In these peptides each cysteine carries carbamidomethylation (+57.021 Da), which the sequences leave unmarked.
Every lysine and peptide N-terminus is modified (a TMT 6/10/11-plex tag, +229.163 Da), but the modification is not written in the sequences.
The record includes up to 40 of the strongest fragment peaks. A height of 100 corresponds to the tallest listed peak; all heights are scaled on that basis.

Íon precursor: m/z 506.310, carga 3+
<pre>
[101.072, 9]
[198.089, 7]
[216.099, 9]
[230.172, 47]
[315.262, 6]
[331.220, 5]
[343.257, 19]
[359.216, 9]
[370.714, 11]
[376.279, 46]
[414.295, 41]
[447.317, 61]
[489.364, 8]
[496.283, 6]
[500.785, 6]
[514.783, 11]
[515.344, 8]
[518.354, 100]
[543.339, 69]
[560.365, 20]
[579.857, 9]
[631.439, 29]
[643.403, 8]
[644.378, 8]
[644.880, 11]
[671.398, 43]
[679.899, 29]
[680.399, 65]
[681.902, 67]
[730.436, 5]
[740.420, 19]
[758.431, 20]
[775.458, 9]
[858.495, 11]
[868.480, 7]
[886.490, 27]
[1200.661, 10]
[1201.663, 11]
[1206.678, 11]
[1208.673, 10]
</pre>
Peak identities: y3 = 518.354, b3 = 543.339, y2 = 447.317, intact tag = 230.172, y1 = 376.279, b4 = 671.398, b2 = 414.295, y4 = 631.439, b6 = 886.490, b5 = 758.431, b1 = 343.257, b5-18 = 740.420, a6 = 858.495, internal QS = 216.099, immonium Q = 101.072, a3 = 515.344, a4 = 643.403, internal QS-18 = 198.089, b6-18 = 868.480, a1 = 315.262, a5 = 730.436
First choice: LAEQSQIAAK, probability 0.99
Modified residues: only the fixed ones
Chemical formula: C61[13C]8H119N15[15N]2O20
Monoisotopic mass: 1515.9026 Da
Share of listed intensity explained: 65%
Bond coverage: 9 of 9
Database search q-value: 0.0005
Taxon: Desulfitobacterium hafniense
Order taken from the database: none

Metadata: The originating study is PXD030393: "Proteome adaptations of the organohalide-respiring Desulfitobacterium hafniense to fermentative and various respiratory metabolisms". Organism: Desulfitobacterium hafniense DCB-2. Digestion protease: trypsin. Tandem mass spectra were obtained on Orbitrap Fusion Lumos by means of HCD fragmentation.